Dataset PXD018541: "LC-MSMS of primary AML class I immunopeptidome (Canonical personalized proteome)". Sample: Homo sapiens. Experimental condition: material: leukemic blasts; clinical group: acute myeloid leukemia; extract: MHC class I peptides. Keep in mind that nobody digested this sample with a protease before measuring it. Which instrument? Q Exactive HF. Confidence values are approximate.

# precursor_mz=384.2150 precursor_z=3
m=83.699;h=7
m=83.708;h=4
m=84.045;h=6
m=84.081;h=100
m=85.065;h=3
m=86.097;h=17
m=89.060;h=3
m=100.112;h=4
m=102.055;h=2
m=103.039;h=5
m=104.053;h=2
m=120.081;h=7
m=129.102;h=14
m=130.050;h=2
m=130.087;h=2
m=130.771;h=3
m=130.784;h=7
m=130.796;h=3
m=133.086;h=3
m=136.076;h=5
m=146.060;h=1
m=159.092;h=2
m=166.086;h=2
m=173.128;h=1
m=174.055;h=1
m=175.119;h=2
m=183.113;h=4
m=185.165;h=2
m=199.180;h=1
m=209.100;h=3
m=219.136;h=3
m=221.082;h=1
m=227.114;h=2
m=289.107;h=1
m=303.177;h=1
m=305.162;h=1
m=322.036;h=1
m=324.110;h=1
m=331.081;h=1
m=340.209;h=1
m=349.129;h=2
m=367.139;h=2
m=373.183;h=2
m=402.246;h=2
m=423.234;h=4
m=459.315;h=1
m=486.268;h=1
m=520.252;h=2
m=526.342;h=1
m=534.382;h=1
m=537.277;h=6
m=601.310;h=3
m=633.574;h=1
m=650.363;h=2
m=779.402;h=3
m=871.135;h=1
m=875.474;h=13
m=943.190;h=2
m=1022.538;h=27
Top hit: KSRELNTRF
Match probability: 99%
Alternative assignments: none close
PTMs: none
Formula: C49H83N17O15
Calculated mass: 1149.6255 Da
Intensity explained: 59%
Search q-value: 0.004
Species: Homo sapiens
Stretches of unproven order: S2-R3, T7-R8
Assigned peaks: 166.086 [y_1]; 423.234 [y_3]; 537.277 [y_4]; 650.363 [y_5]; 779.402 [y_6]; 1022.538 [y_8]; 305.162 [y_2-NH3]; 520.252 [y_4-NH3]; 373.183 [int SRE]; 486.268 [int SREL]; 84.045 [immonium E-H2O]; 84.081 [immonium K-NH3]; 86.097 [immonium L/I]; 102.055 [immonium E]; 120.081 [immonium F]